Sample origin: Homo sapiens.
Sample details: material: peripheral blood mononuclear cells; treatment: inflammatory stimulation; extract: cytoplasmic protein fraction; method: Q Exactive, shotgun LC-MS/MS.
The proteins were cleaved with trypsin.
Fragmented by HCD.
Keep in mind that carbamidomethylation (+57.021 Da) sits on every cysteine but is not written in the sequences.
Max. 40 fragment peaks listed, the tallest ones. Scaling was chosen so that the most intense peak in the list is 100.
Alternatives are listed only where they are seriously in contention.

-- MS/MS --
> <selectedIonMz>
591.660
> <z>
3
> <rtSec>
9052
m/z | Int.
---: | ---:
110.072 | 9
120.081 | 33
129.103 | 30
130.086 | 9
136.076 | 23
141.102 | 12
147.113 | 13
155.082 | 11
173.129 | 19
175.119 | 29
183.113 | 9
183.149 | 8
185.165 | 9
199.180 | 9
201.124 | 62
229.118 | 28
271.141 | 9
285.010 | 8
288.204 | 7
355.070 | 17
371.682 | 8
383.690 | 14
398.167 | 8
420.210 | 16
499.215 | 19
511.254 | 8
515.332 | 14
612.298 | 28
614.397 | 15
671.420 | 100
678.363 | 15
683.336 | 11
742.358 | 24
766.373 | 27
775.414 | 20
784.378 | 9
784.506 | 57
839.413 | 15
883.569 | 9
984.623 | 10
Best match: (+42.01)-M(+15.99)SVDNLATVIGVNLIR (secure)
Modifications: acetylation on the N-terminus and oxidation on M1
Molecular formula: C76H133N21O25S
Calculated mass: 1771.9502 Da
Intensity explained: 32%
Protein match: Rho GTPase-activating protein 25 (ARHGAP25, P42331)
Protein positions: 307-322
Protein's organism: Homo sapiens
Peak labels: [(175.119, "y1"), (288.204, "y2"), (515.332, "y4"), (614.397, "y5"), (671.420, "y6"), (784.506, "y7"), (883.569, "y8"), (984.623, "y9"), (271.141, "internal-GVN")]